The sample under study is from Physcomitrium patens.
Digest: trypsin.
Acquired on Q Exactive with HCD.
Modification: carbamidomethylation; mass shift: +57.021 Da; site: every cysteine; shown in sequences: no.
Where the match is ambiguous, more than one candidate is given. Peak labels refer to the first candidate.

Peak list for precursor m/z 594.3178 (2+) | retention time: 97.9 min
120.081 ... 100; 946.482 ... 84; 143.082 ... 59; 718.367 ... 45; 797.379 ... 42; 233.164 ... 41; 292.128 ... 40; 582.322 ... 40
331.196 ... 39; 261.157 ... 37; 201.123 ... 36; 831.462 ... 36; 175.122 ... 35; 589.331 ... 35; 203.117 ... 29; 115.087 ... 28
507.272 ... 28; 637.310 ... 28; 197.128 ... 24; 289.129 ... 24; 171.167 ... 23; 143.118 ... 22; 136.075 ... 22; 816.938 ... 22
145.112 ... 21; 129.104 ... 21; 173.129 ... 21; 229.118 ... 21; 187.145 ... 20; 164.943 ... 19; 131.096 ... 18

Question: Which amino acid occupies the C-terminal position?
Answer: K (lysine).

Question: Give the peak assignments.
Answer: 115.087 is a2 | 129.104 is y1-H2O | 143.082 is b2 | 261.157 is y3 | 589.331 is y7 | 718.367 is y8 | 831.462 is y9 | 946.482 is y10

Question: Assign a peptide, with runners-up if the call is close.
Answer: AAVDLEASGIGGK 99%